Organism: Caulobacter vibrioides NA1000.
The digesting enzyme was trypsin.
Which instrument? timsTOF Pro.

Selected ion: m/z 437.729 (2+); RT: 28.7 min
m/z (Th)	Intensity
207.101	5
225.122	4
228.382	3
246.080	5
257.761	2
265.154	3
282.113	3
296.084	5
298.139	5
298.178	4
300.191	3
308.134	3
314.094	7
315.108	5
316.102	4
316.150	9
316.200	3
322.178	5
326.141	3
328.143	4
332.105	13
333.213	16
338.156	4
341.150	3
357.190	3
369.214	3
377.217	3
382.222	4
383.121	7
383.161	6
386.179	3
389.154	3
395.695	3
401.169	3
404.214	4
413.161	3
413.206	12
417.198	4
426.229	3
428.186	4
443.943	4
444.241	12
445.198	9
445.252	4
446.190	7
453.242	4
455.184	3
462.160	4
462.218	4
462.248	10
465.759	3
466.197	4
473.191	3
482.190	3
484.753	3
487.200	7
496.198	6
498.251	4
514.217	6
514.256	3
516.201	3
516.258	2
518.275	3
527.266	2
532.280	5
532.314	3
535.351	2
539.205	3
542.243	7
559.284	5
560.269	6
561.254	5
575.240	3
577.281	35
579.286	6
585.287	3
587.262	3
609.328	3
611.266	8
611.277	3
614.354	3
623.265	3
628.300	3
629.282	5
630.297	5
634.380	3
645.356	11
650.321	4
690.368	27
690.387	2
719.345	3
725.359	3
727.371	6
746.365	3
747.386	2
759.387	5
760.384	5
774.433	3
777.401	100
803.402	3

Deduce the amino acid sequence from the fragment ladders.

Precursor (2+) at m/z 437.729: neutral mass 873.443 Da.

y series read C-terminus first; origin at water plus a proton (19.018):
y? 333.213: +314.195 = a stretch that the mass alone does not identify
y? 462.248: +129.035 = E
y? 577.281: +115.033 = D
y? 690.368: +113.087 = L/I
y? 777.401: +87.033 = S
From the last y ion up to MH+: 97.05 = P

b ions: N-terminus first, starting mass one proton (1.007):
b? 298.178: +297.171 = a stretch that the mass alone does not identify
b? 413.206: +115.028 = D
b? 542.243: +129.037 = E
b? 629.282: +87.039 = S
Subtracting water and the last b ion from MH+: 227.16 = a gap that may be A + R, or K + V (this step gives no order)

From these steps alone: PSLDES[gap 227.16]. L is written for L/I.

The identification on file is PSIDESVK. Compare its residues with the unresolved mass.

VK weighs 227.163, for the gap of 227.16.
Peptide mass: 873.444 Da (calculated).

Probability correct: 0.99
Identified fragments: y7 777.40 | y5 577.28 | y6 690.37 | y3 333.21 | b4 413.21 | y4-H2O 444.24 | y4 462.25 | SID internal 316.15 | b6-H2O 611.27 | b5 542.24 | SID-H2O internal 298.14 | y7-NH3 760.38 | y7-H2O 759.39 | b6 629.28 | b3 298.18